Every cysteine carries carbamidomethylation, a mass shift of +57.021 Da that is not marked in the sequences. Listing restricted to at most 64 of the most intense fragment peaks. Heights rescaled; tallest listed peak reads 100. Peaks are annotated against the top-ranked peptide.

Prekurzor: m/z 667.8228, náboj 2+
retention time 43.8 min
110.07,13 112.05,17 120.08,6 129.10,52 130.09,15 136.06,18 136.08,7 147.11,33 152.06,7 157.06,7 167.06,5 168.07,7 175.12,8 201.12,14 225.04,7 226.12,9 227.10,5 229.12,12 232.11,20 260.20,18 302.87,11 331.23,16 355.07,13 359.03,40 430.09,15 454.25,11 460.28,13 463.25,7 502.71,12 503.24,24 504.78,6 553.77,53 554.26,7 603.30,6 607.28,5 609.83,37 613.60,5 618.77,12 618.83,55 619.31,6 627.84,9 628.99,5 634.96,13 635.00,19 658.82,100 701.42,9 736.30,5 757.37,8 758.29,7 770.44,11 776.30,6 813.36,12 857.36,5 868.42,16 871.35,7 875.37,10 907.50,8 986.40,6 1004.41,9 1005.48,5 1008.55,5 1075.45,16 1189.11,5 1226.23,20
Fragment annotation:
y1 +K 147.11
y2 +L 260.20
y3 +A 331.23
y4 +E 460.28
y7 +AAV 701.42
y8 +S(+79.97) 868.42
y9 +H 1005.48
y9^2 503.24
y10^2 +T 553.77
y11^2 +V 603.30
b2 +EV 229.12
b7 776.30
b8 +V 875.37
b9 +E 1004.41
b9^2 502.71
b10 +A 1075.45
y1-H2O 129.10
y1-NH3 130.09
y8-H3PO4 770.44
y9-H3PO4 907.50
y9-H3PO4^2 454.25
y10-H3PO4 1008.55
y10-H3PO4^2 504.78
b6-H3PO4 607.28
b7-H2O 758.29
b8-H2O 857.36
b9-H2O 986.40
a2 201.12
prec-H3PO4^2 618.83
prec-H2O^2 658.82
H immonium 110.07
Peptide candidates: {"EVTHS(+79.97)AAVEALK": 0.99}
Modifications: phosphorylation on S5; Intensity explained: 60%; Bond coverage: 10 of 11; Source protein: Disks large homolog 4 (DLG4, P78352); Location: 127-138; Protein's organism: Homo sapiens

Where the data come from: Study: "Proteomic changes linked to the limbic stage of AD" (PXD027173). Sample origin: Homo sapiens. The sample: material: brain tissue, entorhinal cortex; clinical group: Alzheimer's disease (Braak stage III-IV); extract: Fe(III)-IMAC phosphopeptide enrichment. Enzymatic digestion was performed using trypsin. Instrument and fragmentation method: Q Exactive HF, HCD.